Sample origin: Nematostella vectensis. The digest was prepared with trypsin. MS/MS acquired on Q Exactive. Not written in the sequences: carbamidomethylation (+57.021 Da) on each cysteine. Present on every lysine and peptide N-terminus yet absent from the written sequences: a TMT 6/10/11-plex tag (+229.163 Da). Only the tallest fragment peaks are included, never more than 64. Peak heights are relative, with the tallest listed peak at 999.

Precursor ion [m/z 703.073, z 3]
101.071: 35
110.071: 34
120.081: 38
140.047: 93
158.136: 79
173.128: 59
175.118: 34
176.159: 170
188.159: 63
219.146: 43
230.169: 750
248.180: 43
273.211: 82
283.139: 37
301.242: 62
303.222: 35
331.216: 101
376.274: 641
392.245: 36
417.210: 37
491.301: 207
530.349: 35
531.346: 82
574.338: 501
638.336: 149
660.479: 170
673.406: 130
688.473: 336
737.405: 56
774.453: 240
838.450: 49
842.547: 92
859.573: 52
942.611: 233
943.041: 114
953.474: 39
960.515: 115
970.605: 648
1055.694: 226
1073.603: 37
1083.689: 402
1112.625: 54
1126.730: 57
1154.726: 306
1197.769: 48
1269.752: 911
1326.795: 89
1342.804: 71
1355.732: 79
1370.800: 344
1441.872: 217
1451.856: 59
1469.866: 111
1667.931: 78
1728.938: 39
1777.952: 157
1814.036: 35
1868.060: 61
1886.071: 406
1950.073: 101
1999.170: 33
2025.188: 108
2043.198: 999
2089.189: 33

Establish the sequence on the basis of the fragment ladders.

Precursor record: m/z 703.073 | charge 3+ | neutral mass 2106.197 Da.

y ladder from the C-terminus, baseline water + proton = 19.018:
y1 376.274: +357.256 = K(+229.16)
y2 491.301: +115.027 = D
y3 638.336: +147.035 = M(+15.99)
y4 737.405: +99.069 = V
y5 838.450: +101.045 = T
y6 953.474: +115.024 = D
Taking the last y ion from MH+ leaves 1153.73 = residues left unassigned

With a proton (1.007) as the starting point, the b ladder from the N-terminus reads:
b1 331.216: +330.209 = T with the terminal +229.16
b2 688.473: +357.257 = K(+229.16)
b4 842.547: +154.074 = a gap, perhaps G + P
b5 970.605: +128.058 = Q
b6 1083.689: +113.084 = L/I
b7 1154.726: +71.037 = A
b8 1269.752: +115.026 = D
b9 1370.800: +101.048 = T
b10 1469.866: +99.066 = V
The last b ion falls 619.33 short of MH+ minus water, which corresponds to residues left unassigned

So far the sequence reads TK[154.074]QLADTVM(+15.99)DK, with masses in place of the unread parts. L = Leu or Ile.

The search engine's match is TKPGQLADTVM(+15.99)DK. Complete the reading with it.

Gap 154.074 -> PG (154.074)
Calculated mass 2106.196 Da; observed 2106.197 Da.

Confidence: 99%
Identified fragments: 101.071 imm Q, 230.169 whole tag, 283.139 internal-PGQ, 303.222 a1, 331.216 b1, 376.274 y1, 491.301 y2, 574.338 y3-CH4SO, 638.336 y3, 660.479 a2, 673.406 y4-CH4SO, 688.473 b2, 737.405 y4, 774.453 y5-CH4SO, 838.450 y5, 842.547 b4, 942.611 a5, 953.474 y6, 960.515 y7-CH4SO, 970.605 b5, 1055.694 a6, 1073.603 y8-CH4SO, 1083.689 b6, 1126.730 a7, 1154.726 b7, 1269.752 b8, 1342.804 a9, 1355.732 y11-CH4SO, 1370.800 b9, 1441.872 a10, 1451.856 b10-H2O, 1469.866 b10, 1667.931 b12-CH4SO